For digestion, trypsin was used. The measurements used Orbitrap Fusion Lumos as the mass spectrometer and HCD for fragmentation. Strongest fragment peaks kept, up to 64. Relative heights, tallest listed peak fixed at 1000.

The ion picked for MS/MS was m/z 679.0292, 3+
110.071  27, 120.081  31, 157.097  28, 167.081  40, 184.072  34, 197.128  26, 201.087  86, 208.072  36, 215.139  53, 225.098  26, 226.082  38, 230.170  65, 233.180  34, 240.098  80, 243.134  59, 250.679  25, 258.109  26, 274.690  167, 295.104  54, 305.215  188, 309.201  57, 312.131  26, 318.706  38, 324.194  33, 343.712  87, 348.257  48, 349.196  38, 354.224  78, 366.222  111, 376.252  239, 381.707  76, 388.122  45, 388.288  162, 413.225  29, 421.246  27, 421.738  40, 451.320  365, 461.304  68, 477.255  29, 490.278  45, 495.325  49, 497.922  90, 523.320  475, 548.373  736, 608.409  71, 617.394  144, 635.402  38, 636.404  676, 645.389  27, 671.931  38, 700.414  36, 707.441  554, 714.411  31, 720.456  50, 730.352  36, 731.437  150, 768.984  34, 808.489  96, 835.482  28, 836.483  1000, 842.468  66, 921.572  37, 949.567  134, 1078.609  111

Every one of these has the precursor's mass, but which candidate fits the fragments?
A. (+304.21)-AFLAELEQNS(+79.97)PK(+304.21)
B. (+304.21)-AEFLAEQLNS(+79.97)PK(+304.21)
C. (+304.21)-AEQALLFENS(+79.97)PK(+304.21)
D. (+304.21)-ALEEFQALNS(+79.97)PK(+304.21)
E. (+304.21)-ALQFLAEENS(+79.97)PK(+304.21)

The peptide is (+304.21)-AFLAELEQNS(+79.97)PK(+304.21) (A).

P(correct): 99%
Interpreted peaks:
m/z 836.483: b5+
m/z 548.373: y2+
m/z 636.404: b3+
m/z 707.441: b4+
m/z 523.320: b2+
m/z 451.320: y1+
m/z 376.252: b1+
m/z 305.215: intact tag
m/z 274.690: y2++
m/z 731.437: y4-H3PO4+
m/z 617.394: y3-H3PO4+
m/z 949.567: b6+
m/z 366.222: y4-H3PO4++
m/z 1078.609: b7+
m/z 808.489: a5+
m/z 201.087: AE internal
m/z 240.098: EQ-H2O internal
m/z 608.409: a3+
m/z 243.134: EL internal
m/z 309.201: y3-H3PO4++
m/z 215.139: EL-CO internal
m/z 495.325: a2+
m/z 348.257: a1+
m/z 921.572: a6+
m/z 120.081: Imm-F
m/z 258.109: EQ internal